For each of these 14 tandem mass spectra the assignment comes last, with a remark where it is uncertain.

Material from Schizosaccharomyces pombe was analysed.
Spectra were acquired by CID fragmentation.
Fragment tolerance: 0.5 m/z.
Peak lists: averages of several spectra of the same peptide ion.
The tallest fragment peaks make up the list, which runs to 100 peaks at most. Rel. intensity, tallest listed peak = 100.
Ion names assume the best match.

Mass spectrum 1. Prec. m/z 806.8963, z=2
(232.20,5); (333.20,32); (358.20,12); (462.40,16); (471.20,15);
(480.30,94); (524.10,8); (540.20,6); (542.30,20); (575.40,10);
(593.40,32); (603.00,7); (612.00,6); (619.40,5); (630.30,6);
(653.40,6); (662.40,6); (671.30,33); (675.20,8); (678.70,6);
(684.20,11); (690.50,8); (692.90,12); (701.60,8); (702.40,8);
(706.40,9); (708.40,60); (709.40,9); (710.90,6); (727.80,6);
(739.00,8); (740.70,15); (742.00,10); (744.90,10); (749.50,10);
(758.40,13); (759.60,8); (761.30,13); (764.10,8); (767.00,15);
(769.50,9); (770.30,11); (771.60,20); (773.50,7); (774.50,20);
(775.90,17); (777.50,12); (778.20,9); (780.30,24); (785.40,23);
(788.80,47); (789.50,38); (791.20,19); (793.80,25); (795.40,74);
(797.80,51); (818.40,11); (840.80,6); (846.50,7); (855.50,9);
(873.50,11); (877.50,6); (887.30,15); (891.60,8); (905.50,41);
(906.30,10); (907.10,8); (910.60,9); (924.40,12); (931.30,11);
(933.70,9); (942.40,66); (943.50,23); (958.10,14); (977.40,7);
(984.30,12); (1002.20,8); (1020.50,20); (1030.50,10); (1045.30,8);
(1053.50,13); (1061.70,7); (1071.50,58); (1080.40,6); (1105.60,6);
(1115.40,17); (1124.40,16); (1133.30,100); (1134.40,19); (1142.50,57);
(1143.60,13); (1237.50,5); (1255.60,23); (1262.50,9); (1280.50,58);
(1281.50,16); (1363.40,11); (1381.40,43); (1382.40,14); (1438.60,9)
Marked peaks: y2 +GR (232.20); y3 +T (333.20); y4 +F (480.30); y5 +I (593.40); y6 +D (708.40); y7 +S (795.40); y8 +F (942.40); y9 +E (1071.50); y10 +A (1142.50); y11 +I (1255.60); y12++ +E (692.90); y13++ +L (749.50); b3 +DLE (358.20); b4 +I (471.20); b5 +A (542.30); b6 +E (671.30); b7 +F (818.40); b8 +S (905.50); b9 +D (1020.50); b11 +IF (1280.50); b13 +TG (1438.60); y6-H2O (690.50); y9-H2O (1053.50); y11-H2O (1237.50); y11-H2O++ (619.40); b6-H2O (653.40); b11-H2O (1262.50); a8 (877.50); a10 (1105.60); precursor-H2O++ (797.80); y6 isotope (709.40); y8 isotope (943.50); y10 isotope (1143.60); b11 isotope (1281.50)
Matches: {"DLEIAEFSDIFTGR": 0.99}
Cleavages seen: 13 of 13
Protein match: Ran GTPase-activating protein 1 (rna1, P41391)
Order not shown by the fragments: none

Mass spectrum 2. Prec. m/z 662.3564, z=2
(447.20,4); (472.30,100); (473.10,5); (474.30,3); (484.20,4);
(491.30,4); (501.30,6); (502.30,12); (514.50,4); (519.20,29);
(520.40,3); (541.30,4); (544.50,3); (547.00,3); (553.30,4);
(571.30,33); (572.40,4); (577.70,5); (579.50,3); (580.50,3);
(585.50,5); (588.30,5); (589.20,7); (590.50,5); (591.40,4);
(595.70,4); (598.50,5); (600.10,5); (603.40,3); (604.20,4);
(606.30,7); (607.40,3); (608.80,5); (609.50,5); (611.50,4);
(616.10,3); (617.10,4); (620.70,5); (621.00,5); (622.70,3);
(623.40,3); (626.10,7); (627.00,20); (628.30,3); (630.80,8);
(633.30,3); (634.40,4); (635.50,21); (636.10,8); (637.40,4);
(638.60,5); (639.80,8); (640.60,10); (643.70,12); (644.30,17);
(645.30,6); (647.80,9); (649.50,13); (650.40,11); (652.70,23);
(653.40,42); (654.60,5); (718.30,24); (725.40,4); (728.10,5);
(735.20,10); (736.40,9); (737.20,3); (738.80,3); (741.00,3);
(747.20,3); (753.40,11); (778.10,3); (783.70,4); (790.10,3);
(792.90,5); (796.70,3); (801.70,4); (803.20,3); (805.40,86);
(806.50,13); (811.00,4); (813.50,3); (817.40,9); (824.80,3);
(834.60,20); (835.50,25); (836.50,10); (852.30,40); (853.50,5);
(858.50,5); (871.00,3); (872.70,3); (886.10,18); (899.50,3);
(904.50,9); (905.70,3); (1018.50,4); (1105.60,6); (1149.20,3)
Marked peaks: y4 (472.30); y5 +V (571.30); y6 +F (718.30); y7 +S (805.40); y8 +V (904.50); y10 +SN (1105.60); y11++ +F (627.00); b5 (519.20); b6 +S (606.30); b7 +F (753.40); b8 +V (852.30); b5-NH3 (502.30); b6-H2O (588.30); b6-NH3 (589.20); b7-H2O (735.20); precursor-H2O++ (653.40); y4 isotope (473.10); y5 isotope (572.40); b6 isotope (607.40); y7 isotope (806.50)
Matches: {"AFSNVSFVPSLR": 0.99}
Cleavages seen: 7 of 11
Protein match: Pumilio domain-containing protein P35G2.14 (SPBP35G2.14, Q9P789)
Order not shown by the fragments: S3-N4, P9-R12

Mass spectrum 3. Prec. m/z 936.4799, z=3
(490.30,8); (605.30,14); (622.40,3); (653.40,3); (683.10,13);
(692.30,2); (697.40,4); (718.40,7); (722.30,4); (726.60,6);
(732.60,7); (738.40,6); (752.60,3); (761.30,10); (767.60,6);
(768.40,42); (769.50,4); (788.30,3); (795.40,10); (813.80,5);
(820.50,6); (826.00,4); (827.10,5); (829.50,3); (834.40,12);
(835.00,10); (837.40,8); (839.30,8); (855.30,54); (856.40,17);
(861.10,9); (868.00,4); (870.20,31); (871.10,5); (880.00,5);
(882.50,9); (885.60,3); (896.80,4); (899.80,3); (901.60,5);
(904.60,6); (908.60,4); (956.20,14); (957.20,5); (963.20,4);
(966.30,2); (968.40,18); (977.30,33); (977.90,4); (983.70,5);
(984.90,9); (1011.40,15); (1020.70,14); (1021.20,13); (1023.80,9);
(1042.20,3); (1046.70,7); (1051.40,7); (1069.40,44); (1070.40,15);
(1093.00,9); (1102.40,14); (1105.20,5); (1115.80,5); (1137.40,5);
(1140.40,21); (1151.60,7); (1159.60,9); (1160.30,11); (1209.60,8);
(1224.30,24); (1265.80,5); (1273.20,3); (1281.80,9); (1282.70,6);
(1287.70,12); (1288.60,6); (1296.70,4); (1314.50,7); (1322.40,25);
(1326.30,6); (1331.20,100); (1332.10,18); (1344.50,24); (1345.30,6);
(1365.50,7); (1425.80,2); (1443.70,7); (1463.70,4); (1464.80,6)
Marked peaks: y4 (490.30); y5 +D (605.30); y6 +Y (768.40); y7 +S (855.30); y8 +T (956.20); y9 +L (1069.40); y10 +A (1140.40); y12 +GF (1344.50); y13 +V (1443.70); y20++ (984.90); b8 (839.30); b12 (1151.60); b15++ +GGV (683.10); b16 +V (1463.70); b17++ +G (761.30); b18++ +F (834.40); b19++ +A (870.20); b21++ +LT (977.30); b22++ +S (1020.70); b23++ +Y (1102.40); b24++ +D (1159.60); b25++ +E (1224.30); b26++ +D (1281.80); y9-H2O (1051.40); b19-H2O++ (861.10); b22-H2O++ (1011.40); b23-H2O++ (1093.00); y6 isotope (769.50); y7 isotope (856.40); y8 isotope (957.20); y9 isotope (1070.40); y12 isotope (1345.30)
Matches: {"FSGLHAILSGPAGGVVGFALTSYDEDVK": 0.99}
Cleavages seen: 14 of 27
Protein match: Uncharacterized protein C11D3.15 (SPAC11D3.15, Q10094)
Order not shown by the fragments: F1-L8, S9-A12, G13-V15, V27-K28

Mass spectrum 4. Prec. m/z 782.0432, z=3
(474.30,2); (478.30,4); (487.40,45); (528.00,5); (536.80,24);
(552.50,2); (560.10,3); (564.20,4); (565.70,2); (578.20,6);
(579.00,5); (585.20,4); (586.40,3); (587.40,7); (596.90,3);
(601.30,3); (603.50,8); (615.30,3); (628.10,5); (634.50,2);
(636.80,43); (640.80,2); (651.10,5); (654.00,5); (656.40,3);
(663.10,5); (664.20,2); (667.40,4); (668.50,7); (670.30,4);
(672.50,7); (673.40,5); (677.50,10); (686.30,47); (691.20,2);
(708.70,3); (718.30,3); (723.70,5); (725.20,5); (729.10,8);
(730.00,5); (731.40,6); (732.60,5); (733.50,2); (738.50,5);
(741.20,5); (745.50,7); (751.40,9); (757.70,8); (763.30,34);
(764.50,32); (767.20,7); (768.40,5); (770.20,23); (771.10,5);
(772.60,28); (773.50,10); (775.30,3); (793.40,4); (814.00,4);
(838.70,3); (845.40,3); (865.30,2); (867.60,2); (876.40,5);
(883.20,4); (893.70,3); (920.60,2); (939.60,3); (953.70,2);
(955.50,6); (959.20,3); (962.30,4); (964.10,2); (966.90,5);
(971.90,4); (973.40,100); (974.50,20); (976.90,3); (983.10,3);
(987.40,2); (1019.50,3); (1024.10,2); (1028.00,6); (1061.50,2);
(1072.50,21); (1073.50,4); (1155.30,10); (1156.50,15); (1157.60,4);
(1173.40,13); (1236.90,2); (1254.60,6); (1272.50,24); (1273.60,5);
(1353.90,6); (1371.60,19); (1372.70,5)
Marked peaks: y4 (474.30); y6 +DE (718.30); y8 +TG (876.40); y9 +P (973.40); y9++ (487.40); y10 +V (1072.50); y10++ (536.80); b5 (615.30); b9 (987.40); b11 +DA (1173.40); b12 +V (1272.50); b12++ (636.80); b13 +V (1371.60); b13++ (686.30); y5-H2O (585.20); b13-H2O++ (677.50); y9 isotope (974.50); y10 isotope (1073.50); b12 isotope (1273.60); b13 isotope (1372.70)
Matches: {"EIDEQSTALDAVVPTGDEAIDR": 0.99}
Cleavages seen: 8 of 21
Protein match: Putative transcription initiation factor TFIID 111 kDa subunit (SPAC2G11.14, Q09813)
Order not shown by the fragments: E1-Q5, S6-L9, D10-A11, T15-G16, D17-E18, A19-R22

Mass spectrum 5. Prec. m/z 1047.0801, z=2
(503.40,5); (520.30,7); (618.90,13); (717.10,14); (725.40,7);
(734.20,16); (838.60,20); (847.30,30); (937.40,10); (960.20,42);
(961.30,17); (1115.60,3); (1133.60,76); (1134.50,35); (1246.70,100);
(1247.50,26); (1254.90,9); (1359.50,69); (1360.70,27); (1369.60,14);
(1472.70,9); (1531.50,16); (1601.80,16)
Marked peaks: y6 (725.40); y7 +L (838.60); y8 +V (937.40); y10 +PV (1133.60); y11 +L (1246.70); y12 +I (1359.50); y13 +I (1472.70); b6 (734.20); b7 +I (847.30); b8 +L (960.20); b13 (1531.50); y10-H2O (1115.60); b6-NH3 (717.10); b14-NH3 (1601.80); b8 isotope (961.30); y10 isotope (1134.50); y11 isotope (1247.50); y12 isotope (1360.70)
Matches: {"DVDYQIILPVVLYSLQSK": 0.90}
Cleavages seen: 8 of 17
Protein match: U3 small nucleolar RNA-associated protein 10 (utp10, O60179)
Order not shown by the fragments: D1-Q5, P9-V10, S14-K18

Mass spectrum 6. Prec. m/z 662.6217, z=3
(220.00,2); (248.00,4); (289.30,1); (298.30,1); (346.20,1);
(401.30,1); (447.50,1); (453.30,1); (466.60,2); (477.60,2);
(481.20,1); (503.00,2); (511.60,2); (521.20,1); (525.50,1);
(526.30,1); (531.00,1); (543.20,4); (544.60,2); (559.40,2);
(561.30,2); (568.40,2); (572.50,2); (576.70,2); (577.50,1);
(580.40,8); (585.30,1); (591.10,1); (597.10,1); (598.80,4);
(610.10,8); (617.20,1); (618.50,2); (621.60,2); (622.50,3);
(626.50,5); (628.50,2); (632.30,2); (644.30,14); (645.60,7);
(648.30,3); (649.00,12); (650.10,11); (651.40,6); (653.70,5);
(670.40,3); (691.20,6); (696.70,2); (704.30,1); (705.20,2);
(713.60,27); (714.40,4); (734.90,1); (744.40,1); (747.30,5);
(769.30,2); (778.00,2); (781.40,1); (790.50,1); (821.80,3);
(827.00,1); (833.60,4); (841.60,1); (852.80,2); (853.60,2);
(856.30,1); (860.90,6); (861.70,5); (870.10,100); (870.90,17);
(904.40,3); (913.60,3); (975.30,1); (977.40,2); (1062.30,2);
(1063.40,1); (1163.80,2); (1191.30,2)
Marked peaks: y6 (691.20); y8 +NV (904.40); y13++ (713.60); y16++ +PSE (870.10); y16+++ (580.40); y17++ +S (913.60); b2 +C[Carbamidomethyl]S (248.00); b5 +PSE (561.30); b11++ (598.80); b12++ +V (648.30); y16-H2O++ (860.90); b5-H2O (543.20)
Matches: {"C[Carbamidomethyl]SPSEPHESANVDESVNK": 0.99}
Cleavages seen: 6 of 17
Protein match: Uncharacterized FAD-binding protein C12C2.03c (SPBC12C2.03c, Q09744)
Order not shown by the fragments: P3-E5, P6-A10, D13-K18

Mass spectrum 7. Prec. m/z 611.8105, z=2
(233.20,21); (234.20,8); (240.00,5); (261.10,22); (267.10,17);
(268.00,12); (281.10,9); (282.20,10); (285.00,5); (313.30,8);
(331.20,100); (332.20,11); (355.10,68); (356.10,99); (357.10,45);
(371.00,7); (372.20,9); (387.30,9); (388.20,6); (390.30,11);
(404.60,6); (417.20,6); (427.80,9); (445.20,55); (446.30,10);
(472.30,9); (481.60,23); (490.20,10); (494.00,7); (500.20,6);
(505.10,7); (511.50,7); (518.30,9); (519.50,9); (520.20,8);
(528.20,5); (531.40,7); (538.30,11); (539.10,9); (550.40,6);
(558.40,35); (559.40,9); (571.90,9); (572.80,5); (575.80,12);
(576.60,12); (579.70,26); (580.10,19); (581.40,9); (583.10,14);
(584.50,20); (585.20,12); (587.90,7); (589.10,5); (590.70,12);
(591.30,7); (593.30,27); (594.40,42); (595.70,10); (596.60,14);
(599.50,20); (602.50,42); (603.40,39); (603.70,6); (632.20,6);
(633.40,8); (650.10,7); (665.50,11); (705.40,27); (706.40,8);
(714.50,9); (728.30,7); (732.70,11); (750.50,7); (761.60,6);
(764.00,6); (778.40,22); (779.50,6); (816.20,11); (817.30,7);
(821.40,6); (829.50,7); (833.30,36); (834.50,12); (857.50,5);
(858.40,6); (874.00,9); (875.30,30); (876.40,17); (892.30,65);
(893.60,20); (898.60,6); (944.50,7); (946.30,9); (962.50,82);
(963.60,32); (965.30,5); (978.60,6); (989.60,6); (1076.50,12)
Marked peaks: y3 +PSK (331.20); y4 +N (445.20); y5 +L (558.40); y6 +M[Oxidation] (705.40); y7 +Q (833.30); y7++ (417.20); y8 +E (962.50); y9++ +L (538.30); b2 +FL (261.10); b3 +E (390.30); b4 +Q (518.30); b6 +M[Oxidation]L (778.40); b7 +N (892.30); b8 +P (989.60); b9 +S (1076.50); y8-H2O (944.50); b3-H2O (372.20); b4-H2O (500.20); a2 (233.20); a4 (490.20); precursor-H2O++ (602.50); y4 isotope (446.30); y5 isotope (559.40); y6 isotope (706.40); b6 isotope (779.50); y8 isotope (963.60)
Matches: {"FLEQM[Oxidation]LNPSK": 0.99}
Cleavages seen: 9 of 9
Protein match: TATA-binding protein-associated factor mot1 (mot1, O43065)
Order not shown by the fragments: none

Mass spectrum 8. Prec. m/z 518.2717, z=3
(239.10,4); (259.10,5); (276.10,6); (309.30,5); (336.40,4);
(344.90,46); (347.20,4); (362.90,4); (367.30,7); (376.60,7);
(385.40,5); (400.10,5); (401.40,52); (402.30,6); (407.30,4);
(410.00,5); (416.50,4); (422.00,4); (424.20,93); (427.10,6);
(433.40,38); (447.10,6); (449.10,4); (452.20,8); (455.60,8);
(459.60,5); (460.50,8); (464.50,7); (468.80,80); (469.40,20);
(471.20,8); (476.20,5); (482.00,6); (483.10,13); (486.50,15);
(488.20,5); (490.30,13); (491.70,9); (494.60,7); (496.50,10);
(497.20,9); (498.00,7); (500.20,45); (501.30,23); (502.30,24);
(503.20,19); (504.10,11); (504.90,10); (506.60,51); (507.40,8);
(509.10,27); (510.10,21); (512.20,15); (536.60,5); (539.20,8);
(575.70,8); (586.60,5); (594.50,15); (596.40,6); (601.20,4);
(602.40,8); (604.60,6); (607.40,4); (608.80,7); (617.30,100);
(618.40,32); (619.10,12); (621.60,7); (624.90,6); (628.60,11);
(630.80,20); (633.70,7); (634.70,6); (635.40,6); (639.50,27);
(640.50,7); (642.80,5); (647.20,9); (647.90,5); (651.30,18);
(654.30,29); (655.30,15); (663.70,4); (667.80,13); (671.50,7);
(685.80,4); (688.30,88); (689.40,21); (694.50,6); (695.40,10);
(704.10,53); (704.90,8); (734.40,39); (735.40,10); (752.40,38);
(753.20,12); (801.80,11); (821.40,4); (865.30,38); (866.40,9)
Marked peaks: y4 (502.30); y5 +D (617.30); y6 +A (688.30); y6++ (344.90); y7++ +L (401.40); y8++ +T (452.20); y11++ +FDL (639.50); b2 +FQ (276.10); b5 +FDL (651.30); b6 +T (752.40); b7 +L (865.30); b7++ (433.40); b8++ +A (468.80); b11++ +DQN (647.20); b12++ +L (704.10); b2-NH3 (259.10); b7-H2O++ (424.20); y5 isotope (618.40); y6 isotope (689.40); b7 isotope (866.40)
Matches: {"FQFDLTLADQNLK": 0.99}
Cleavages seen: 8 of 12
Protein match: UPF0674 endoplasmic reticulum membrane protein C2G5.01 (SPBC2G5.01, O94280)
Order not shown by the fragments: F1-Q2, F3-L5, Q10-N11

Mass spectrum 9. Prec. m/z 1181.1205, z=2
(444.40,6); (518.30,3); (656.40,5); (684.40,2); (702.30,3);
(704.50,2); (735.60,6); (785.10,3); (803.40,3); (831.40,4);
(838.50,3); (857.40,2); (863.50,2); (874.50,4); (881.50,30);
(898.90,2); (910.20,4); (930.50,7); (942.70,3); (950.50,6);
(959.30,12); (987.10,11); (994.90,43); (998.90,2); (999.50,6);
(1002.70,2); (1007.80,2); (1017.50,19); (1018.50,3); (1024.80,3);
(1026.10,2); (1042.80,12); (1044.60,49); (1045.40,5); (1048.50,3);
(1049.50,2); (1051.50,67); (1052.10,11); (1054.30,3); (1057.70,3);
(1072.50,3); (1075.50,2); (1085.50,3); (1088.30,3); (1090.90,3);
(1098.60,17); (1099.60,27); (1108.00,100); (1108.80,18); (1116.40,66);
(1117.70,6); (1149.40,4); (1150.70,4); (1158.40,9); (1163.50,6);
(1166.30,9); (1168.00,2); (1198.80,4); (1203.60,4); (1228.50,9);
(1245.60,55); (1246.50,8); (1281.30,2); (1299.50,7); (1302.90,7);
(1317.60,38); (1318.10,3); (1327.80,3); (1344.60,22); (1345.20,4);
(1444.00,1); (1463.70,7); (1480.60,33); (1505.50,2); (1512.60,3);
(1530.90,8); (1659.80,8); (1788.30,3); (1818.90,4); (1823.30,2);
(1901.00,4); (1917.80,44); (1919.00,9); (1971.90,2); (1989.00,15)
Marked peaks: y4 (444.40); y6 +LV (656.40); y8 +PQ (881.50); y9 +Y (1044.60); y10 +N (1158.40); y11 +S (1245.60); y12 +V (1344.60); y14 +SV (1530.90); y15 +E (1659.80); b6 (702.30); b7 +E (831.40); b9 +SV (1017.50); b10 +V (1116.40); b11 +S (1203.60); b12 +N (1317.60); b13 +Y (1480.60); b16 +PQL (1818.90); b17 +V (1917.80); b18 +A (1989.00); y8-H2O (863.50); y11-NH3 (1228.50); y12-NH3 (1327.80); b6-H2O (684.40); b9-H2O (999.50); b10-H2O (1098.60); b10-NH3 (1099.60); b12-H2O (1299.50); b13-NH3 (1463.70); b17-NH3 (1901.00); b18-NH3 (1971.90); a7 (803.40); b9 isotope (1018.50); y9 isotope (1045.40); y11 isotope (1246.50); b17 isotope (1919.00)
Matches: {"EIAPQYESVVSNYPQLVALLQ": 0.99}
Cleavages seen: 11 of 20
Protein match: Probable importin subunit beta-4 (kap123, O60100)
Order not shown by the fragments: E1-Y6, S8-V9, P14-Q15, L19-Q21

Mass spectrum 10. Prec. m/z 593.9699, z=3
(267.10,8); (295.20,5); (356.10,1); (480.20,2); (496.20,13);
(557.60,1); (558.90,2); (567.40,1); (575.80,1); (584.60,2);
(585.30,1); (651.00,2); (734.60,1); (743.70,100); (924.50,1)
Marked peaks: y13++ (743.70); y13+++ (496.20); b2 +FF (295.20); a2 (267.10)
Matches: {"FFPEEHESALLGYIK": 0.60}

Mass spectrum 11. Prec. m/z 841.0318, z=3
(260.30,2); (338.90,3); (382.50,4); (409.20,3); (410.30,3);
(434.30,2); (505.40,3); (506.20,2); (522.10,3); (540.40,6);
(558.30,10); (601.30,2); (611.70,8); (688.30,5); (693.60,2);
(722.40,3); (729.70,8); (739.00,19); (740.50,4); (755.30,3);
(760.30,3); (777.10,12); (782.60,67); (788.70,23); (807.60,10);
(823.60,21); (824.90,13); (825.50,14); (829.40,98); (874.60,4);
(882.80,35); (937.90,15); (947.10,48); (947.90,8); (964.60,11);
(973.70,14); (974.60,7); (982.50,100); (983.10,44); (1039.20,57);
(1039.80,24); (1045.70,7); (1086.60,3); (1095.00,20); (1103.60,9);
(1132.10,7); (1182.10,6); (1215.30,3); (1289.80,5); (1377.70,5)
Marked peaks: y7 (807.60); y13++ (739.00); y15++ +GD (824.90); y16++ +D (882.80); y17++ +E (947.10); y18++ +A (982.50); y19++ +L (1039.20); y22++ +TGQ (1182.10); y22+++ (788.70); b6 (558.30); b11 (1045.70); y17-H2O++ (937.90); y18-H2O++ (973.70); b6-H2O (540.40); b8-H2O (740.50)
Matches: {"ASTGQLAEDGDTSSQHEDSSEELK": 0.90}
Cleavages seen: 8 of 23
Protein match: Sporulation-specific protein 15 (spo15, Q10411)
Order not shown by the fragments: A1-S2, T3-Q5, G10-D11, T12-E17, D18-K24

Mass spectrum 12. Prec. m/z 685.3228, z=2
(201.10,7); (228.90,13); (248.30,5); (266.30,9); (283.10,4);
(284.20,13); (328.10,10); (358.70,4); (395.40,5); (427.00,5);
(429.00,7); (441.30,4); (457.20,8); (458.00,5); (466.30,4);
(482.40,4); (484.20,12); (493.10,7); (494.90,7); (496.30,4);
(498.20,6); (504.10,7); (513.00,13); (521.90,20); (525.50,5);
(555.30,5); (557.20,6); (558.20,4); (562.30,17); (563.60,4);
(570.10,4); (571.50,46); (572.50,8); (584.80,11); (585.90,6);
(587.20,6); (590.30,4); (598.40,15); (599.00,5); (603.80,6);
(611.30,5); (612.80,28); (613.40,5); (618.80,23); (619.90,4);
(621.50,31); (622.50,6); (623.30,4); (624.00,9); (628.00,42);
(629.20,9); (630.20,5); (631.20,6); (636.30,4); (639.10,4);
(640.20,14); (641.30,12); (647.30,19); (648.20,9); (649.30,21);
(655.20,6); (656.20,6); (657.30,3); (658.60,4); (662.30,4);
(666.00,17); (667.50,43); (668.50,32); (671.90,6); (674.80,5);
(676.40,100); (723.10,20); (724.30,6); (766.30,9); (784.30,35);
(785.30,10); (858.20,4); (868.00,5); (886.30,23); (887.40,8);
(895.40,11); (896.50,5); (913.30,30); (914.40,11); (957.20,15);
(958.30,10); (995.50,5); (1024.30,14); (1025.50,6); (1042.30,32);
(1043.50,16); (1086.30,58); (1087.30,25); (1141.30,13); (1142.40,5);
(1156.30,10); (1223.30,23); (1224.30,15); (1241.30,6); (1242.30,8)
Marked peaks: y2 +HK (284.20); y4 +AE (484.20); y5 +Y (647.30); y6 +H (784.30); y7 +E (913.30); y8 +E (1042.30); y8++ (521.90); y9 +V (1141.30); y9++ (571.50); y10++ +L (628.00); b2 +DL (228.90); b3 +V (328.10); b6 +EEH (723.10); b7 +Y (886.30); b8 +A (957.20); b9 +E (1086.30); b10 +H (1223.30); y6-H2O (766.30); y8-H2O (1024.30); a2 (201.10); a4 (429.00); b4 or y7++ (457.20); precursor-H2O++ (676.40); y5 isotope (648.20); y6 isotope (785.30); b7 isotope (887.40); y7 isotope (914.40); b8 isotope (958.30); y8-H2O isotope (1025.50); y8 isotope (1043.50); b9 isotope (1087.30); y9 isotope (1142.40); b10 isotope (1224.30)
Matches: {"DLVEEHYAEHK": 0.99}
Cleavages seen: 10 of 10
Protein match: Nucleoside diphosphate kinase (ndk1, P49740)
Order not shown by the fragments: none

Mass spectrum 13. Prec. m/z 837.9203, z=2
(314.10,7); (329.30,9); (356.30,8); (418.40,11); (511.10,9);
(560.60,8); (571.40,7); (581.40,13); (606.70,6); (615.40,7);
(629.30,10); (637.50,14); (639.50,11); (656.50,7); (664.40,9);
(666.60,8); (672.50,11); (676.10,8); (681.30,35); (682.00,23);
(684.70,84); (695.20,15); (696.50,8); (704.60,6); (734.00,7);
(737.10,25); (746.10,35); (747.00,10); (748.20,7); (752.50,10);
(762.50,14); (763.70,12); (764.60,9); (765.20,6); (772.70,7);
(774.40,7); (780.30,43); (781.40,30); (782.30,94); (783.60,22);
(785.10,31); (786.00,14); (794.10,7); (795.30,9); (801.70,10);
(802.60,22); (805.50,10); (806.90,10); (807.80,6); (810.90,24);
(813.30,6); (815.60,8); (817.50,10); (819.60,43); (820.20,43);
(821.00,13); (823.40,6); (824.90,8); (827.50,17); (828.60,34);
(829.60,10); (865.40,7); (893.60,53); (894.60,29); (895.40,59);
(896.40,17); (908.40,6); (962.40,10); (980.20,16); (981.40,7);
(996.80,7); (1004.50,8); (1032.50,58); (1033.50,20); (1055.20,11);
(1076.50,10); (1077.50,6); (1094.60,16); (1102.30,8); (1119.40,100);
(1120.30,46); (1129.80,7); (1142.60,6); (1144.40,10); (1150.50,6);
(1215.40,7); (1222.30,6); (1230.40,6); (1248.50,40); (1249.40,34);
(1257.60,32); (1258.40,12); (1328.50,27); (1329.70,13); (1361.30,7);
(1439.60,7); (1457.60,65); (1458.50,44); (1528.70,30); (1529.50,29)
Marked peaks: y6 (695.20); y7 +S (782.30); y8 +L (895.40); y9 +H (1032.50); y10 +S (1119.40); y11 +E (1248.50); y12++ +L (681.30); y13++ +E (746.10); b3 +IAE (314.10); b7 (780.30); b10 +LSN (1094.60); b11 +Y (1257.60); b11++ (629.30); b12 +A (1328.50); b13 +E (1457.60); b14 +A (1528.70); y7-NH3 (765.20); b9-H2O (962.40); b10-H2O (1076.50); b13-H2O (1439.60); a6 (615.40); a8 (865.40); precursor-H2O++ (828.60); y8 isotope (896.40); y9 isotope (1033.50); y10 isotope (1120.30); y11 isotope (1249.40); b11 isotope (1258.40); b12 isotope (1329.70); b13 isotope (1458.50); b14 isotope (1529.50)
Matches: {"IAELESHLSNYAEAK": 0.99}
Cleavages seen: 13 of 14
Protein match: Myosin-52 (myo52, O94477)
Order not shown by the fragments: I1-A2

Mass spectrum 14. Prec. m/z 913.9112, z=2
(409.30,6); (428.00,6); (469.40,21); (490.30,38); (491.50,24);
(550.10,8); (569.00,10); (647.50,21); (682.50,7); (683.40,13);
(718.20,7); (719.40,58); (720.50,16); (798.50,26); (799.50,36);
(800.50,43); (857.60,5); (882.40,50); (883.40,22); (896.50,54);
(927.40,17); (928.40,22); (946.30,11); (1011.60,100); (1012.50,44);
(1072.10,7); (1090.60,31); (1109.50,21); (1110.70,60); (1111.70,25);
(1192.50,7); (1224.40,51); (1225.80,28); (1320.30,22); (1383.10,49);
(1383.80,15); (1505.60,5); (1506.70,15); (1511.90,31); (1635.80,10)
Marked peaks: y4 (490.30); y6 +TQ (719.40); y7 +Y (882.40); y8 +E (1011.60); y9 +V (1110.70); y10 +N (1224.40); y13 +ESA (1511.90); b5-NH3 (428.00); b9-H2O (798.50); b10-H2O (927.40); b10-NH3 (928.40); b11-H2O (1090.60); b12-NH3 (1192.50); b15-H2O (1505.60); b15-NH3 (1506.70); b16-NH3 (1635.80); y6 isotope (720.50); y7 isotope (883.40); y8 isotope (1012.50); y9 isotope (1111.70)
Matches: {"GGNSESANVEYTQSVER": 0.99}
Cleavages seen: 7 of 16
Protein match: Uncharacterized protein C16H5.15 (gem8, Q9USY8)
Order not shown by the fragments: G1-S4, E5-A7, T12-Q13, S14-R17